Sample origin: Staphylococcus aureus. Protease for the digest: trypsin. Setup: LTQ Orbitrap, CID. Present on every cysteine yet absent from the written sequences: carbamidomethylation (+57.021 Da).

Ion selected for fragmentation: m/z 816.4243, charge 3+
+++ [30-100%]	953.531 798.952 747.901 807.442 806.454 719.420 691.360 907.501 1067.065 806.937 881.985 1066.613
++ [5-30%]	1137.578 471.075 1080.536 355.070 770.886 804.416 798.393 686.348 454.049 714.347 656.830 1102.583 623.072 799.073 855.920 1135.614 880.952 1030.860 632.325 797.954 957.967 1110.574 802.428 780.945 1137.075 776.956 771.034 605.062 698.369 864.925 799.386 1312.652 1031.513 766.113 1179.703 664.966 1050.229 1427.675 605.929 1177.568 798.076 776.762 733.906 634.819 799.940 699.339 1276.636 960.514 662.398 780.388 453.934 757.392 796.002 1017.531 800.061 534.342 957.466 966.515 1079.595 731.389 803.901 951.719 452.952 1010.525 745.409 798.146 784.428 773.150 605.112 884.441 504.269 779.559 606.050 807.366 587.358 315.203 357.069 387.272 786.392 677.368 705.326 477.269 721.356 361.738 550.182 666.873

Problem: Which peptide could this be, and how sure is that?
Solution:
1. VQLYIEGHSEGVDLTSGQFVLR | almost certain

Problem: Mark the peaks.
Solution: 387.272 y3, 534.342 y4, 662.398 y5, 719.420 y6, 806.454 y7, 907.501 y8, 1135.614 y10, 1110.574 y20^2, 1312.652 b12, 656.830 b12^2, 1427.675 b13, 714.347 b13^2, 770.886 b14^2, 864.925 b16^2, 957.466 b18^2, 1080.536 b20^2, 1137.075 b21^2, 855.920 b16-18^2, 884.441 b17-18^2, 957.967 b18^2 isotope, 1137.578 b21^2 isotope

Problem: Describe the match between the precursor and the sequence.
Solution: The calculated value is m/z 816.4237, and the resulting error is +0.7 ppm.

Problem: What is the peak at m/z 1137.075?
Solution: The ion b21^2 gives the peak at m/z 1137.075; it corresponds to the first 21 residues (VQLYIEGHSEGVDLTSGQFVL), charge 2+.

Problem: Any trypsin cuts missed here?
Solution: The peptide contains none.